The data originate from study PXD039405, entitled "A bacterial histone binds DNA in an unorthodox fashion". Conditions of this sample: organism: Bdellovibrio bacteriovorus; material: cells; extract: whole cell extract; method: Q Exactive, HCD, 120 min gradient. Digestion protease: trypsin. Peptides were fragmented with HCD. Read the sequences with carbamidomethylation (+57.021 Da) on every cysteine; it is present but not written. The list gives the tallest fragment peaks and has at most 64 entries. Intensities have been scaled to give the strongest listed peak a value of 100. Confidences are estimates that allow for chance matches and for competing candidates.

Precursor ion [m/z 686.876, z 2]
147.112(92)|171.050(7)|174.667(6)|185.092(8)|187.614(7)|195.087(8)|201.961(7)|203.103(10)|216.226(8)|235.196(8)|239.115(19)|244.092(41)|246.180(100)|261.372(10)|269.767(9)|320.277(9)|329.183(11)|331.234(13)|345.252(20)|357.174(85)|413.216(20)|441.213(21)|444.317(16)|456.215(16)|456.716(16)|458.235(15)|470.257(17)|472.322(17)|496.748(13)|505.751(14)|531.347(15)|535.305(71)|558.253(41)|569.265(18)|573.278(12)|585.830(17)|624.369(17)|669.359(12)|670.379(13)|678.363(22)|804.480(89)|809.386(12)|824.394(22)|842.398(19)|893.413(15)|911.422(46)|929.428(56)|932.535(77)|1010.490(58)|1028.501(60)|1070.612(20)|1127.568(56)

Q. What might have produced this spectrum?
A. TTTHQSSVSVVVK (confidence 99%)

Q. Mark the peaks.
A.
  147.112 y1
  246.180 y2
  345.252 y3
  444.317 y4
  531.347 y5
  804.480 y8
  932.535 y9
  535.305 y10++
  585.830 y11++
  203.103 b2
  441.213 b4
  569.265 b5
  842.398 b8
  929.428 b9
  1028.501 b10
  1127.568 b11
  185.092 b2-H2O
  824.394 b8-H2O
  911.422 b9-H2O
  456.215 b9-H2O++
  1010.490 b10-H2O
  505.751 b10-H2O++
  413.216 a4
  678.363 precursor-NH3++
  239.115 internal TH
  456.716 b9-H2O++ iso1

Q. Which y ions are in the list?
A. y1, y2, y3, y4, y5, y8, y9, y10 and y11.